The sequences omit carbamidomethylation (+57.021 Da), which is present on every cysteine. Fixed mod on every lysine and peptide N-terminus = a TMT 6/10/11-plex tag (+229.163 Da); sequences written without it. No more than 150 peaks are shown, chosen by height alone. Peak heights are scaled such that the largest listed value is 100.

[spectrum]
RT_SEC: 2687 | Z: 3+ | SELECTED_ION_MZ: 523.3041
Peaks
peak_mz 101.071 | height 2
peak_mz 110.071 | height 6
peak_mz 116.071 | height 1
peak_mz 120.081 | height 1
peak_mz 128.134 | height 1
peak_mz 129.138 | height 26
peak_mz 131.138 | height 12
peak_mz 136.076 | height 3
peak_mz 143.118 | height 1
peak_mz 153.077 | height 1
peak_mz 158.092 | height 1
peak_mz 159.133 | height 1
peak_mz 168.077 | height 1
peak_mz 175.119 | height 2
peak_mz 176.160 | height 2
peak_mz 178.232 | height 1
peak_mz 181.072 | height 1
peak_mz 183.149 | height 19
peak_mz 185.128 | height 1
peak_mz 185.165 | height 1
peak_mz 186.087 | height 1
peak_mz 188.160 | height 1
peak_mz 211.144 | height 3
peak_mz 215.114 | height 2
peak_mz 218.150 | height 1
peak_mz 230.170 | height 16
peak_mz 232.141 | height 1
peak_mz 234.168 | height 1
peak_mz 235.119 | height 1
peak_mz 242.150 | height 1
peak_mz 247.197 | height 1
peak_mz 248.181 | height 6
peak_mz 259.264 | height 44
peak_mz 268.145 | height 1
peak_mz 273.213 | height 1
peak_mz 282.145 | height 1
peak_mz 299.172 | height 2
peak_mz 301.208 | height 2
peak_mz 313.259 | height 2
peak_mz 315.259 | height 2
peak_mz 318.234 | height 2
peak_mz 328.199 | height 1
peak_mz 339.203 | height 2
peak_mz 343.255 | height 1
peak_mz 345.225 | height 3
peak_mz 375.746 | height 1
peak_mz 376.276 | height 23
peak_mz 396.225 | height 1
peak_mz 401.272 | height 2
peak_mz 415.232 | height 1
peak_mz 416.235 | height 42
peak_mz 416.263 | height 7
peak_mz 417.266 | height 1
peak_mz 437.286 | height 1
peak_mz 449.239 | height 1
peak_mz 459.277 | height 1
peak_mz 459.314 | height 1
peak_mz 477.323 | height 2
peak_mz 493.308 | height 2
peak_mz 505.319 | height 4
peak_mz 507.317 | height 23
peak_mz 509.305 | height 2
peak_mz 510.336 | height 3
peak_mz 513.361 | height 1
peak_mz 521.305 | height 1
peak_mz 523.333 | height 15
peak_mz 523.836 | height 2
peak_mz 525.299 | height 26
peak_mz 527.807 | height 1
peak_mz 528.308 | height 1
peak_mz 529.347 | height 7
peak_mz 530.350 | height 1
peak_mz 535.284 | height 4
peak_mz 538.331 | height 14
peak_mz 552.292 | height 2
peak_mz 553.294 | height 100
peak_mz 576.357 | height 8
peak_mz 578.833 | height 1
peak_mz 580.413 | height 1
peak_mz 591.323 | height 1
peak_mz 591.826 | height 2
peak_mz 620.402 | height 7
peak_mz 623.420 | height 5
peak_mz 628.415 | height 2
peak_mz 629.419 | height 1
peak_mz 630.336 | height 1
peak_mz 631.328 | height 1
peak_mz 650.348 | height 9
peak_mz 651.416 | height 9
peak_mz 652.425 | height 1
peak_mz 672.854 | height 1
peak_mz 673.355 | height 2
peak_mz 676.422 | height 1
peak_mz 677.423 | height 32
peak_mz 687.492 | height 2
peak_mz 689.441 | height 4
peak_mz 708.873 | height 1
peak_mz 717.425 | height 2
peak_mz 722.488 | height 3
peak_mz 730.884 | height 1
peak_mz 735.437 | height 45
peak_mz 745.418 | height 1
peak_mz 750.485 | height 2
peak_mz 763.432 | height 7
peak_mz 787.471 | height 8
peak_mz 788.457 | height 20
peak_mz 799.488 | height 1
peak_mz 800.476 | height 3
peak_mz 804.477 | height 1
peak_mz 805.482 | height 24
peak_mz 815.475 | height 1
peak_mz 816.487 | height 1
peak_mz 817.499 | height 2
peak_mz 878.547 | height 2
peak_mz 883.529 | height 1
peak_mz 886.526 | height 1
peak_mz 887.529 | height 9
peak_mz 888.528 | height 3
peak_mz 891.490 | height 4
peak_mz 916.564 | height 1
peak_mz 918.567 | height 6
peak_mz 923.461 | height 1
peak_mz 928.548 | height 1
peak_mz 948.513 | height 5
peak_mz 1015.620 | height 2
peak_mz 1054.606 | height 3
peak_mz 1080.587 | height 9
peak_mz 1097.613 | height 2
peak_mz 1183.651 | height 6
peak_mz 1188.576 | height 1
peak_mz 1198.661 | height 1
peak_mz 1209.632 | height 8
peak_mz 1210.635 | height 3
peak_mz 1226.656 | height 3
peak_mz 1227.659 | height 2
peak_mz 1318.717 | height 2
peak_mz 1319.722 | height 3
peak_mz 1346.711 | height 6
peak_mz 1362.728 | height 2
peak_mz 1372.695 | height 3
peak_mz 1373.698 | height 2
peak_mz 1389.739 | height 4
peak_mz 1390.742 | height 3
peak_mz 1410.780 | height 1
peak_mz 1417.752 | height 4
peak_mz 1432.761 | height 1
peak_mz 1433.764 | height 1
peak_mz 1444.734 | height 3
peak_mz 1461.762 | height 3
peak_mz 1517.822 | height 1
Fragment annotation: {"376.276": "y1 +K", "507.317": "y2 +M", "620.402": "y3 +L", "677.423": "y4 +G", "805.482": "y5 +Q", "918.567": "y6 +I", "1015.620": "y7 +P", "301.208": "b1 +A", "416.235": "b2 +D", "553.294": "b3 +H", "650.348": "b4 +P", "763.432": "b5 +I", "891.490": "b6 +Q", "948.513": "b7 +G", "788.457": "y5-NH3", "535.284": "b3-H2O", "268.145": "b3-H2O++", "745.418": "b5-H2O", "273.213": "a1", "525.299": "a3", "735.437": "a5", "158.092": "internal QG-CO", "183.149": "internal PI-CO", "186.087": "internal QG", "211.144": "internal PI", "235.119": "internal HP", "242.150": "internal IQ", "299.172": "internal IQG", "339.203": "internal PIQ", "396.225": "internal PIQG", "509.305": "internal PIQGL", "101.071": "imm(Q)", "110.071": "imm(H)", "230.170": "whole tag", "128.134": "reporter", "129.138": "reporter", "131.138": "reporter"}
Ranked matches:
  ADHPIQGLMK: 99%
Modified residues: only the fixed ones
Precursor error: -3.4 ppm
Intensity explained: 61%
Bond coverage: 9 of 9
Protein match: Uncharacterized spore protein YtfJ (ytfJ, O34806)
Taxon: Bacillus subtilis
Measured neutral mass: 1566.890 Da
Residues the ladder does not order: none

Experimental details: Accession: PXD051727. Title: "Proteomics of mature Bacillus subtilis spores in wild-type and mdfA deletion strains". The material is from Bacillus subtilis PY79. Recorded for this sample: strain: PY79; material: mature spores; extract: high pH reversed-phase peptide fraction; fraction: 5. Proteins were cut into peptides with trypsin. The measurements were made on Orbitrap Fusion.